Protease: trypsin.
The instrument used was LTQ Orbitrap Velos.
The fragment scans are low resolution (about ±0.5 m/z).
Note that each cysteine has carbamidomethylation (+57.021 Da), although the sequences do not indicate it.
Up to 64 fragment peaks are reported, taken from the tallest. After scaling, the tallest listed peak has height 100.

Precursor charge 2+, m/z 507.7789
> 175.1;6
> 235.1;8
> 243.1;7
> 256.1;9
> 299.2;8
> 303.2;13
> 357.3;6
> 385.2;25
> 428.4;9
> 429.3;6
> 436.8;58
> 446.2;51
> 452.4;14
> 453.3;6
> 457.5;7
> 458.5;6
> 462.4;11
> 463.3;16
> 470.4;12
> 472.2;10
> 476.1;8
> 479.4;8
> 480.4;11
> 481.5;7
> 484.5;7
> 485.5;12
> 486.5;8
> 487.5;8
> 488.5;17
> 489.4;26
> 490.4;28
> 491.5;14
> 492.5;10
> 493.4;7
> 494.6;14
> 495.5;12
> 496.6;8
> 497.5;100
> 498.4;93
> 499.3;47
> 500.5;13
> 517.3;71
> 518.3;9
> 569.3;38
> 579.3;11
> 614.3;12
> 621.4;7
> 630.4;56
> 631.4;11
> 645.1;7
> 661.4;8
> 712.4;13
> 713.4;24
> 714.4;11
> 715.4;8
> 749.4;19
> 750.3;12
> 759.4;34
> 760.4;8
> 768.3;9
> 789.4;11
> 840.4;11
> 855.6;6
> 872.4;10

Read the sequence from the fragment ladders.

The precursor has m/z 507.7789 and charge 2+, which gives a neutral mass of 1013.543 Da.

y series, C-terminal residue first, counted from water plus a proton (19.018):
y1 175.1: +156.1 = R
y2 303.2: +128.1 = K/Q
y? 446.2: +143.0 = a stretch of undetermined residues
y? 517.3: +71.1 = A
y? 630.4: +113.1 = L/I
y? 759.4: +129.0 = E
y? 872.4: +113.0 = L/I
MH+ minus the last y ion: 142.2 = maybe A + A

The b-ion series, read from the N-terminus, with a start of 1.007 (one proton):
b? 256.1: +255.1 = maybe R + V; order not shown
b? 385.2: +129.1 = E
b? 569.3: +184.1 = maybe A + L/I, or P + S; order not shown
b? 712.4: +143.1 = a stretch of undetermined residues
b? 840.4: +128.0 = K/Q
Step from the final b ion to the whole peptide (MH+ - H2O): 156.1 = R

These steps get as far as (142.2 Da)LELA(143.1 Da)(K/Q)R, leaving the gaps open. Mass does not tell L from I, so L stands for either.

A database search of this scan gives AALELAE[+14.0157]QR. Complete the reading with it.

AA weighs 142.074, for the gap of 142.2.
E[+14.0157] weighs 143.058, for the gap of 143.1.
Calculated mass 1013.551 Da; observed 1013.543 Da.

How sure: probable
Fragment assignments:
- 175.1: y1
- 303.2: y2
- 446.2: y3
- 517.3: y4
- 630.4: y5
- 759.4: y6
- 872.4: y7
- 436.8: y7(2+)
- 256.1: b3
- 385.2: b4
- 569.3: b6
- 712.4: b7
- 840.4: b8
- 357.3: a4
- 518.3: y4 M+1
- 631.4: y5 M+1
- 760.4: y6 M+1